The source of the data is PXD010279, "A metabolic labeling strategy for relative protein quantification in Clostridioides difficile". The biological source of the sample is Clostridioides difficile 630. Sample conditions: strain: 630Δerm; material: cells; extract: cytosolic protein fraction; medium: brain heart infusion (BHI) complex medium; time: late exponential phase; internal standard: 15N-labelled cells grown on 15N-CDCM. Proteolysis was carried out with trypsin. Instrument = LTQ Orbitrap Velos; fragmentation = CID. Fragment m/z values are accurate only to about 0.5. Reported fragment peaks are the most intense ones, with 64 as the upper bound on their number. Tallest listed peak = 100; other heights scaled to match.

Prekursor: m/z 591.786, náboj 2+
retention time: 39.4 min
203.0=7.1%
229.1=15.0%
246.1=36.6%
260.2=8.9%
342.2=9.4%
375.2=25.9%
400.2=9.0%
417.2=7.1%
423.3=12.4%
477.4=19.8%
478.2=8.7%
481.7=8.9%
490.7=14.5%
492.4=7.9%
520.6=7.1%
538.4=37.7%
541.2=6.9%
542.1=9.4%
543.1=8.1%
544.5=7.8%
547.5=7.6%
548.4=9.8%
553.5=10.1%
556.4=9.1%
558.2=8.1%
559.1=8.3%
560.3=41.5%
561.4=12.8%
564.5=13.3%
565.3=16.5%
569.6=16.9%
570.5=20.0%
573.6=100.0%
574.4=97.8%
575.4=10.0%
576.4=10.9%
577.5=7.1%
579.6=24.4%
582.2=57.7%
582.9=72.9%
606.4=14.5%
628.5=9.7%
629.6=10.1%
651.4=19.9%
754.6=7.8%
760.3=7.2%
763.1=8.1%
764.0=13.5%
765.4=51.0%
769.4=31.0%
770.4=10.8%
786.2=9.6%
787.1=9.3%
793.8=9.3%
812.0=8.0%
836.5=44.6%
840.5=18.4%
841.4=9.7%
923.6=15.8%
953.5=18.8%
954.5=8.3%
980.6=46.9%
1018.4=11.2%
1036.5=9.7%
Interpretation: SDGSANLDYIK
Reliability: 99%
Calculated mass: 1181.5564 Da
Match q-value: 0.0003
Protein match: UDP-glucose 6-dehydrogenase (rkpK, Q183L0)
Protein positions: 91-101
Residues whose order the peaks leave open: Y9-I10
Fragment matches: 203.0: b2; 260.2: b3 or y2; 400.2: b5-H2O; 423.3: y3; 538.4: y4; 548.4: y10²⁺; 582.9: parent-H2O²⁺; 651.4: y5; 760.3: b8; 765.4: y6; 836.5: y7; 923.6: y8; 980.6: y9; 1018.4: b10-H2O; 1036.5: b10